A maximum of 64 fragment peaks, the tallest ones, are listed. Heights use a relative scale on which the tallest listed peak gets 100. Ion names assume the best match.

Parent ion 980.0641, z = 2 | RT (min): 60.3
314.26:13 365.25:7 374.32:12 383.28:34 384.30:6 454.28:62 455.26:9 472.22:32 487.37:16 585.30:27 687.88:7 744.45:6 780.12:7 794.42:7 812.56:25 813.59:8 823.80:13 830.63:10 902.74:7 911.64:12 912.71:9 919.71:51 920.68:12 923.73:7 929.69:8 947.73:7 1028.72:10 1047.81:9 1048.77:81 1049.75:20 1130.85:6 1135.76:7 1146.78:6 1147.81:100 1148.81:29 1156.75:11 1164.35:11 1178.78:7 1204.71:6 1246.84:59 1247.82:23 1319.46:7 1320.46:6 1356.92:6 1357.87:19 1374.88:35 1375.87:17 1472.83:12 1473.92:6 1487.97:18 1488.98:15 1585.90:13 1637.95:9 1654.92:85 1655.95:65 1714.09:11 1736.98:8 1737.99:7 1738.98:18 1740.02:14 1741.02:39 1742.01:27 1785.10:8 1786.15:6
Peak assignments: 374.32 = y3; 487.37 = y4; 919.71 = y5; 1048.77 = y6; 1147.81 = y7; 1246.84 = y8; 1374.88 = y9; 687.88 = y9^2; 1487.97 = y10; 744.45 = y10^2; 780.12 = y11^2; 823.80 = y12^2; 923.73 = y14^2; 314.26 = b3; 472.22 = b5; 585.30 = b6; 812.56 = b8; 911.64 = b9; 1472.83 = b11; 1585.90 = b12; 1714.09 = b13; 1785.10 = b14; 902.74 = y5-NH3; 1130.85 = y7-NH3; 1356.92 = y9-H2O; 1357.87 = y9-NH3; 383.28 = b4-H2O; 454.28 = b5-H2O; 794.42 = b8-H2O; 384.30 = b4-H2O iso1; 455.26 = b5-H2O iso1; 813.59 = b8 iso1; 912.71 = b9 iso1; 920.68 = y5 iso1; 1049.75 = y6 iso1; 1148.81 = y7 iso1; 1247.82 = y8 iso1; 1375.87 = y9 iso1; 1473.92 = b11 iso1; 1488.98 = y10 iso1; 1786.15 = b14 iso1
Match: (+42.01)-AAESALQVVEK(+304.21)LQAR - 99%
Modifications: acetylation on the N-terminus and an iTRAQ 8-plex tag on K11
Chemical formula: C78[13C]7H147N24[15N]O27
Precursor mass error: +1.7 ppm
Matched intensity: 69%
Bond coverage: 13 of 14
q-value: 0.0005
Measured neutral mass: 1958.114 Da

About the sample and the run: The sample originates from Rattus rattus. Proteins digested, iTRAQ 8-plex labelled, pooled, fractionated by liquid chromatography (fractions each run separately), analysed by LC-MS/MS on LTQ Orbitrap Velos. Experimental condition: material: INS-1E insulinoma cells; strain: INS-1E. The protease used was trypsin. The fragmentation method was CID, and the measurements were made on LTQ Orbitrap Velos. Expect fragment mass errors of up to 0.5 m/z.